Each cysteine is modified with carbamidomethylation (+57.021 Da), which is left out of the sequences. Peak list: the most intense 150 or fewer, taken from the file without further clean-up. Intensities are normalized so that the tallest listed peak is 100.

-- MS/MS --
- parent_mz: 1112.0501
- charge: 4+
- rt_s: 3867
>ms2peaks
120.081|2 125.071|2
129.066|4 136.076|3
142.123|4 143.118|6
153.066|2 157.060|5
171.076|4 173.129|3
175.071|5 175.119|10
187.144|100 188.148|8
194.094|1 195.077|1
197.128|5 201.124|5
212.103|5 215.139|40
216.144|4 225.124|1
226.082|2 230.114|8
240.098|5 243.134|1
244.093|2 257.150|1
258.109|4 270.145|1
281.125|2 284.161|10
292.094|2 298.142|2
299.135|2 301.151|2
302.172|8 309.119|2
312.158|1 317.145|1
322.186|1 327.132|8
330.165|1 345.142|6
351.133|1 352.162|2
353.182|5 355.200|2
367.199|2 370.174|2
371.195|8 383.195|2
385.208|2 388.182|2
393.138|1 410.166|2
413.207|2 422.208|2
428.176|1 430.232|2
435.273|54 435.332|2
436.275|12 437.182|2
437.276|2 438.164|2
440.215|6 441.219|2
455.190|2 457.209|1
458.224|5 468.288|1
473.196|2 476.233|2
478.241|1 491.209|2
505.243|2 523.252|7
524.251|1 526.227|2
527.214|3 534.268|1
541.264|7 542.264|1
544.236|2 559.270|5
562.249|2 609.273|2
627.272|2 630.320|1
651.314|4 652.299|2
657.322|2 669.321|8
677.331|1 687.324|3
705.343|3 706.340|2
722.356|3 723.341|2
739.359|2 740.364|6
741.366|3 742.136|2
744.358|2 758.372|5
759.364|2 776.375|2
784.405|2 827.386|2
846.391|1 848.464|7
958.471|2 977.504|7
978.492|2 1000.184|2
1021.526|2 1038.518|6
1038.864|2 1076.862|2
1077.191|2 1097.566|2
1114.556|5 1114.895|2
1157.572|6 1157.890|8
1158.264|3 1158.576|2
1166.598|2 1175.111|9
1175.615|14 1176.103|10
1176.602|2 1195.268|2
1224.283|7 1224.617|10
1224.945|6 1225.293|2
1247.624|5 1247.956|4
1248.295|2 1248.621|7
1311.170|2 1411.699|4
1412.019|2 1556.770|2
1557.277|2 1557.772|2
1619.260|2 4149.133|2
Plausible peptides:
1. TLSSSTQASIEIDSLYEGVDFYTSITRARFEELNADLFR [90%]
Calculated monoisotopic mass: 4444.1711 Da; Mass error: +0.1 ppm; Explained intensity: 58%; Precursor neutral mass: 4444.171 Da; Residues the ladder does not order: T1-L2, T6-Q7, S9-D13, S14-D20, F21-E31, L33-D36
Interpreted peaks: immonium F 120.081, immonium Y 136.076, internal-SS-H2O 157.060, internal-LS-CO 173.129, internal-SS 175.071, y1 175.119, a2 187.144, a2 13C 188.148, b2-H2O 197.128, internal-LS 201.124, internal-TQ-H2O 212.103, b2 215.139, b2 13C 216.144, internal-IE-H2O 225.124, internal-TQ 230.114, internal-IE 243.134, b3-H2O 284.161, internal-STQ-H2O 299.135, internal-TQA 301.151, b3 302.172, internal-SIE-H2O 312.158, internal-STQ 317.145, y2 322.186, internal-SIE 330.165, b4-H2O 371.195, internal-STQA 388.182, y3 435.273, y3 13C 436.275, y3 13C2 437.276, b5-H2O 458.224, b5 476.233, internal-DFYT 527.214, b6-H2O 559.270, b7 705.343, b7 13C 706.340, b8-H2O 758.372, b8 776.375, b9-NH3 846.391, y7 848.464, y8 977.504, y19-NH3(2+) 1166.598, y19(2+) 1175.111, y19(2+) 13C 1175.615, y32(3+) 1247.624, y32(3+) 13C 1247.956, y32(3+) 13C2 1248.295, y32(3+) 13C3 1248.621, y26(2+) 1556.770, y26(2+) 13C 1557.277, y26(2+) 13C2 1557.772

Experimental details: This sample is of Homo sapiens origin. Digestion: trypsin. Ions fragmented via HCD.